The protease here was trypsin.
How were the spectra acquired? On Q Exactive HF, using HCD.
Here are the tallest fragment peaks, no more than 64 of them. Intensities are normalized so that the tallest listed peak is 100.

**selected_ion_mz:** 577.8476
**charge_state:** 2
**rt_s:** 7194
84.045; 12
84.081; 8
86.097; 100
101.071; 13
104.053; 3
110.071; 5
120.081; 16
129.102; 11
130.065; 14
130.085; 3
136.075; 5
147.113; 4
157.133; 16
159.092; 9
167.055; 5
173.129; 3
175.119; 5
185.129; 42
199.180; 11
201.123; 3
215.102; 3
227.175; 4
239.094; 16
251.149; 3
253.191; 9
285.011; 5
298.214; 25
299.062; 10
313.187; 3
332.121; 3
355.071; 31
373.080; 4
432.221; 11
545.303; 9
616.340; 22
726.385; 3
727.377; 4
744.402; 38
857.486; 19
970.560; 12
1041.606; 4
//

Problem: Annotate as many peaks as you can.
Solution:
| m/z | ion |
|---|---|
| 175.119 | y(1) |
| 432.221 | y(4) |
| 545.303 | y(5) |
| 616.340 | y(6) |
| 744.402 | y(7) |
| 857.486 | y(8) |
| 970.560 | y(9) |
| 1041.606 | y(10) |
| 185.129 | b(2) |
| 298.214 | b(3) |
| 726.385 | y(7)-H2O |
| 727.377 | y(7)-NH3 |
| 157.133 | a(2) |
| 199.180 | internal LL-CO |
| 227.175 | internal LL |
| 313.187 | internal LQA |
| 84.045 | imm E-H2O |
| 86.097 | imm L/I |
| 101.071 | imm Q |

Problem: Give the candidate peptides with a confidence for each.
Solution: IALLQALAGER 0.99

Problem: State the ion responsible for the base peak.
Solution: That peak, m/z 86.097, is imm L/I: the immonium ion of leucine or isoleucine.

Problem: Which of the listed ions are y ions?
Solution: y1, y4, y5, y6, y7, y8, y9 and y10.

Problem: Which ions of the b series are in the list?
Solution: b2 and b3.

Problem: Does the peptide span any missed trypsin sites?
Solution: No.